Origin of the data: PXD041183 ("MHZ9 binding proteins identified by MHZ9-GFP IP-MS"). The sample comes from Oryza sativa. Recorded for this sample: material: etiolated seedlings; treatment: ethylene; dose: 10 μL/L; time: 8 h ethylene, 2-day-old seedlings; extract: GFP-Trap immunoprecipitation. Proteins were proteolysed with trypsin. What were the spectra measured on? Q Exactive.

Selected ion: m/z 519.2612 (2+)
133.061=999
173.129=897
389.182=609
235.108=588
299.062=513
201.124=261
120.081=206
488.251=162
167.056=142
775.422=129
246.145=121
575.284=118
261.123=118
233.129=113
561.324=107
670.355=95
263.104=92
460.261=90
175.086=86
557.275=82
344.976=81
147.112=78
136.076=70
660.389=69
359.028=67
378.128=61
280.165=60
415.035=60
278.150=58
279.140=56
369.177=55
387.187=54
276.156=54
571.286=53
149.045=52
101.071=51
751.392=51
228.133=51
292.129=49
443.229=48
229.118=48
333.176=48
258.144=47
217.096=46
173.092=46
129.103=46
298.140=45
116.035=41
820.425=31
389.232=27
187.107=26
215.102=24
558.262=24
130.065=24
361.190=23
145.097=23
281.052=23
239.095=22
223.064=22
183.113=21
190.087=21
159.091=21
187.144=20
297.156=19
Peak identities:
147.112  y1
276.156  y2
389.232  y3
561.324  y5
660.389  y6
775.422  y7
263.104  b2
378.128  b3
129.103  y1-H2O
258.144  y2-H2O
235.108  a2
120.081  imm F
Assignment: DFDVTALEK
Estimated confidence: near certain
Also possible: n/a
Mods: none
Molecular formula: C46H72N10O17
Error: +0.2 ppm
Matched intensity: 20%
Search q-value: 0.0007
Measured neutral mass: 1036.508 Da